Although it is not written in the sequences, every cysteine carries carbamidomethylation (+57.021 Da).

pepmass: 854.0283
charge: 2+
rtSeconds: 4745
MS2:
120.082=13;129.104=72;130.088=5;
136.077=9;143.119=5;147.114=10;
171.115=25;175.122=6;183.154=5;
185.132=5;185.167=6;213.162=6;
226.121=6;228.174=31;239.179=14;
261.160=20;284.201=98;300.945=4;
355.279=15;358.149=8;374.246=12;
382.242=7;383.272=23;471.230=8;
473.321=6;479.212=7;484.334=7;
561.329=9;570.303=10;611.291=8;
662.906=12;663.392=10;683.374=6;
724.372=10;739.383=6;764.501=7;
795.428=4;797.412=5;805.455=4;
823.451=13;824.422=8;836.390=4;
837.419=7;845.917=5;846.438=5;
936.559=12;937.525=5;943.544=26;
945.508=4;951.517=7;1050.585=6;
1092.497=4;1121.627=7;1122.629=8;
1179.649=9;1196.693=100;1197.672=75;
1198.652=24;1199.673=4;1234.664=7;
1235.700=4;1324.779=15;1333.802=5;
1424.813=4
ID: VAIVKPGVPMEIVLNK (confidence 0.99)
Mods: none
Molecular formula: C79H139N19O20S
Calculated mass: 1706.0164 Da
Explained intensity: 62%
Bonds covered: 10 of 15
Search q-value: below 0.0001
Source protein: Hypoxia up-regulated protein 1 (HYOU1, Q9Y4L1)
Protein's organism: Homo sapiens
Measured neutral mass: 1706.042 Da
Residues whose order the peaks leave open: V1-A2, P6-V8, P9-E11
Fragment assignments:
- y1 +K, 147.114
- y2 +N, 261.160
- y3 +L, 374.246
- y4 +V, 473.321
- y8, 943.544
- y11 +PGV, 1196.693
- y12 +K, 1324.779
- y12++, 662.906
- b2 +VA, 171.115
- b3 +I, 284.201
- b4 +V, 383.272
- b8, 764.501
- b11 +PME, 1121.627
- b11++, 561.329
- b13 +IV, 1333.802
- y1-H2O, 129.104
- y1-NH3, 130.088
- y11-NH3, 1179.649
- a2, 143.119
- int AI, 185.132
- int IV-CO, 185.167
- int IV, 213.162
- int VK, 228.174
- int PME, 358.149
- int PMEI, 471.230
- int PMEIV, 570.303
- int PGVPME, 611.291
- b11 iso1, 1122.629

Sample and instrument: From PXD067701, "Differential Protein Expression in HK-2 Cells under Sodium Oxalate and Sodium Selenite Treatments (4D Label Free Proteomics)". The analysed material came from Homo sapiens. Experimental condition: strain: HK-2; material: cells; treatment: sodium oxalate. Proteins were subjected to digestion with trypsin. Tandem mass spectra were obtained on Q Exactive by means of HCD fragmentation.